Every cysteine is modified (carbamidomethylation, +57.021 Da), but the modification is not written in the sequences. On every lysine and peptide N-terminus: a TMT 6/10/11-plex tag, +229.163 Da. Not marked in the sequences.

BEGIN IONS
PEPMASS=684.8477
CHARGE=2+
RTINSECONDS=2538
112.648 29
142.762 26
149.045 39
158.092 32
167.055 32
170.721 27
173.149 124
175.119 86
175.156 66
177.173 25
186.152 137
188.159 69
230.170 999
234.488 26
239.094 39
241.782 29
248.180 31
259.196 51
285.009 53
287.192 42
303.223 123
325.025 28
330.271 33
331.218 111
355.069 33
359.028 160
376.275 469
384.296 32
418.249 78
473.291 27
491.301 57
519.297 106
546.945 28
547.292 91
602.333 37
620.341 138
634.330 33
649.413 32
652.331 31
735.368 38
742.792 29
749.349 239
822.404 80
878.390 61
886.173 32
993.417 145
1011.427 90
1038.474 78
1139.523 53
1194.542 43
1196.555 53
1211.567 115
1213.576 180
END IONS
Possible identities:
  TSESDEDK, probability 99%
Modifications: only the fixed ones; Calculated monoisotopic mass: 1367.6822 Da; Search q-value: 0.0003
Explained peaks: 230.170 [whole tag], 303.223 [a1], 331.218 [b1], 376.275 [y1], 418.249 [b2], 473.291 [y2-H2O], 491.301 [y2], 519.297 [a3], 547.292 [b3], 602.333 [y3-H2O], 620.341 [y3], 634.330 [b4], 735.368 [y4], 749.349 [b5], 822.404 [y5], 878.390 [b6], 993.417 [b7], 1038.474 [y7]

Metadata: Species of origin: Homo sapiens. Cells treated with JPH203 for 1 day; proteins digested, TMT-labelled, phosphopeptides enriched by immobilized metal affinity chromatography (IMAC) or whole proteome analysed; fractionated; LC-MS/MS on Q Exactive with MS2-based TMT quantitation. Conditions of this sample: strain: HuCCT1; material: biliary tract cancer cells; extract: whole proteome. enzyme=trypsin. Instrument of acquisition: Q Exactive.